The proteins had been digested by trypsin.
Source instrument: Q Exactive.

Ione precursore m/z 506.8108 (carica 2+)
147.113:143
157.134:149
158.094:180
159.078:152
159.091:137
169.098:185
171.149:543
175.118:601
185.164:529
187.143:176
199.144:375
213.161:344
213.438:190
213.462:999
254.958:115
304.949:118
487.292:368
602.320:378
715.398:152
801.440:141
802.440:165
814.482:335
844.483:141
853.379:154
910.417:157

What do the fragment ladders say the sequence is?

The precursor is at m/z 506.8108, its charge is 2+, and its neutral mass is 1011.607 Da.

From the C-terminus, the y series, with water plus one proton (19.018) as its origin:
y1 175.118: +156.100 = R
y(n) 487.292: +312.174 = an unread stretch
y(n) 602.320: +115.028 = D
y(n) 715.398: +113.078 = L/I
y(n) 814.482: +99.084 = V
Subtract the last y ion from the whole peptide (MH+): 198.13 = tentatively V + V

The steps fix [gap 198.13]VLD[gap 312.174]R, where a mass stands for residues that they leave open. Any L could be I.

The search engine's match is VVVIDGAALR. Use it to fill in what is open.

VV accounts for the 198.13 gap (calc. 198.137).
GAAL accounts for the 312.174 gap (calc. 312.180).
The whole peptide comes to 1011.608 Da, against 1011.607 measured.

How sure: 99%
Peak annotations:
- y1, 175.118
- y5, 487.292
- y6, 602.320
- y7, 715.398
- y8, 814.482
- b2, 199.144
- y1-NH3, 158.094
- a2, 171.149